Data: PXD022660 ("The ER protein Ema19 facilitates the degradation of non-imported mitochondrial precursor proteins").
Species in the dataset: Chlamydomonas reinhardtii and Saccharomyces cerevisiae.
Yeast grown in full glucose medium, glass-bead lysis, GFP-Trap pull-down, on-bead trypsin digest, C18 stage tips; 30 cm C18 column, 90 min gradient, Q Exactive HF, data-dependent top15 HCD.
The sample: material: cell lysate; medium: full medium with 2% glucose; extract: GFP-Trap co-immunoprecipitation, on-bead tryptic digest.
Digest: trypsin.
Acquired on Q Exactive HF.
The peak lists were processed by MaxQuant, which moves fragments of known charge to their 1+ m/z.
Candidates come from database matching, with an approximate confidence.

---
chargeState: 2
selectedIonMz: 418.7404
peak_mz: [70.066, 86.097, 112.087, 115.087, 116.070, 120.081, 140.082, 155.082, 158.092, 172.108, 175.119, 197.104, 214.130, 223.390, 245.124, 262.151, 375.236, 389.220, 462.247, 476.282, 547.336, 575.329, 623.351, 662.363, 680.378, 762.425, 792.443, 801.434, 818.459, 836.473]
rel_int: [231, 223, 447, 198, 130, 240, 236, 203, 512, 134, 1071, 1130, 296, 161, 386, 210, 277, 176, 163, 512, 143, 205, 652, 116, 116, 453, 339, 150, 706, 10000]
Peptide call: GRFTISR 45% / RGFTLSR 45%
More than one peptide fits the precursor and some of the fragments.
Marked peaks (top candidate):
m/z 86.10: imm(L/I)
m/z 112.09: imm(R-NH3)
m/z 120.08: imm(F)
m/z 158.09: y1-NH3
m/z 175.12: y1
m/z 197.10: b2-NH3
m/z 214.13: b2
m/z 245.12: y2-NH3
m/z 262.15: y2
m/z 375.24: y3
m/z 462.25: b4
m/z 476.28: y4
m/z 547.34: a5
m/z 575.33: b5
m/z 623.35: y5
m/z 662.36: b6
m/z 762.43: y6-NH3
m/z 836.47: p